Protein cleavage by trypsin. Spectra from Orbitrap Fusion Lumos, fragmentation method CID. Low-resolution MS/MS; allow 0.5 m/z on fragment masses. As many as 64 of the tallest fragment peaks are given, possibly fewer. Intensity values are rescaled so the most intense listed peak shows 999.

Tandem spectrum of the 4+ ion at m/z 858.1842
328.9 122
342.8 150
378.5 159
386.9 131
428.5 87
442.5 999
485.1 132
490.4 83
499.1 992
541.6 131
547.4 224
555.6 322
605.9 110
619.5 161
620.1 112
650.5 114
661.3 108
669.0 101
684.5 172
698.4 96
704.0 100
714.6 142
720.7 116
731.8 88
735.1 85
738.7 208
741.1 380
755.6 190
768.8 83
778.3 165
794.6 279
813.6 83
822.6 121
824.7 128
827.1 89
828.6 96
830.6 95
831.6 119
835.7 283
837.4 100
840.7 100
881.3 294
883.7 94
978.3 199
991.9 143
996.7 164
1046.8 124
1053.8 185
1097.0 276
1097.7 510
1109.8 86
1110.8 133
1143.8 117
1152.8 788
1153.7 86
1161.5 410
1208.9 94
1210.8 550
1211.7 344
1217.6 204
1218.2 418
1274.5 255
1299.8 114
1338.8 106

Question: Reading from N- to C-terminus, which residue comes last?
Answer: R = arginine.

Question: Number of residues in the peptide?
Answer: Its length is 29 residues.

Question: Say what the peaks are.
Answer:
b(4) 2+ 342.8
b(5) 2+ 378.5
b(6) 2+ 442.5
b(2) 490.4
b(7) 2+ 499.1
b(3) 547.4
b(8) 2+ 555.6
y(11) 2+ 605.9
b(9) 2+ 619.5
b(4) 684.5
b(11) 2+ 720.7
y(13) 2+ 738.7
b(18) 3+ 741.1
b(5) 755.6
y(15) 2+ 824.7
b(13) 2+ 835.7
y(16) 2+ 881.3
b(16) 2+ 978.3
b(7) 996.7
b(17) 2+ 1046.8
y(19) 2+ 1053.8
y(20) 2+ 1097.0
b(8) 1109.8
b(18) 2+ 1110.8
y(21) 2+ 1161.5
y(11) 1210.8
y(11) isotope 1211.7
y(22) 2+ 1217.6
y(23) 2+ 1274.5
y(12) 1338.8

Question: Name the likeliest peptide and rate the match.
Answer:
1. [TMT6plex]-LFGHAQLIQSDDDIGDHQPFANAHDVLAR (0.99)

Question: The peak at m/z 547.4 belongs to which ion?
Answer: You are looking at b(3) at m/z 547.4, which corresponds to the first 3 residues (LFG), charge 1+.